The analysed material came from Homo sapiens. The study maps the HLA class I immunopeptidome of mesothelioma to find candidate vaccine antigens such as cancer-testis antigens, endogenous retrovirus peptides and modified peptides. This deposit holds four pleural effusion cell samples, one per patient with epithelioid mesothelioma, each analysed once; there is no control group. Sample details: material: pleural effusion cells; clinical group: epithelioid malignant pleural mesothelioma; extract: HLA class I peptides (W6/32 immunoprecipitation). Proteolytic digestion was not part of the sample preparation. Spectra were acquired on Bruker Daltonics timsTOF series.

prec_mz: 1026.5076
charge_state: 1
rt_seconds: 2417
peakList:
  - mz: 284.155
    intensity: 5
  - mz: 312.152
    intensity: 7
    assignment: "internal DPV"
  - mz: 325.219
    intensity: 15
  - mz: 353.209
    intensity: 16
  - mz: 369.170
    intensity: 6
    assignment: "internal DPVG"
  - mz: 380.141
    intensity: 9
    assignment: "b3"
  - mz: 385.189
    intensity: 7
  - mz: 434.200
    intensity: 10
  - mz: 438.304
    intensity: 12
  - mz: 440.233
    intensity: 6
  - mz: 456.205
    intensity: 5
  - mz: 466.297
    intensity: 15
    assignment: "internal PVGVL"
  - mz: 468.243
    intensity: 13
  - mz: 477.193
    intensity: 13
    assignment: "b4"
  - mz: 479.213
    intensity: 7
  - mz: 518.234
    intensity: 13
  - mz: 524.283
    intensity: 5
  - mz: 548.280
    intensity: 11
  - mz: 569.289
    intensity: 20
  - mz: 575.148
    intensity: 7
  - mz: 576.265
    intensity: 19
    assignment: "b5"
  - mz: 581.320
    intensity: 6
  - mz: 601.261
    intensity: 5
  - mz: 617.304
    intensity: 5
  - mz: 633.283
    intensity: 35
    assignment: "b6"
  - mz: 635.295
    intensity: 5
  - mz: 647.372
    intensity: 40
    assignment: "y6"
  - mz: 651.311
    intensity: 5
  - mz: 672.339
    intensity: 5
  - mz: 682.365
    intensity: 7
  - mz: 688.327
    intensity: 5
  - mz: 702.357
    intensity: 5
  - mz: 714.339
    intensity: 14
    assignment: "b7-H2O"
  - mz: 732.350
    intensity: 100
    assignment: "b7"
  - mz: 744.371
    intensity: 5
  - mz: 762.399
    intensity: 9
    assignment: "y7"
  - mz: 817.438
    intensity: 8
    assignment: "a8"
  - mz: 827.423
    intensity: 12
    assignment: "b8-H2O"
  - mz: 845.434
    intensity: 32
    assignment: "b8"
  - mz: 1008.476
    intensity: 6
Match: YTDPVGVLY
Posterior probability: 99%
Theoretical neutral mass: 1025.5070 Da | Precursor mass error: -6.5 ppm | Intensity explained: 60% | Source protein: Phosphatidylcholine-sterol acyltransferase (LCAT, P04180) | Protein positions: 357-365 | Protein's organism: Homo sapiens | Precursor neutral mass: 1025.500 Da | Stretches of unproven order: Y1-T2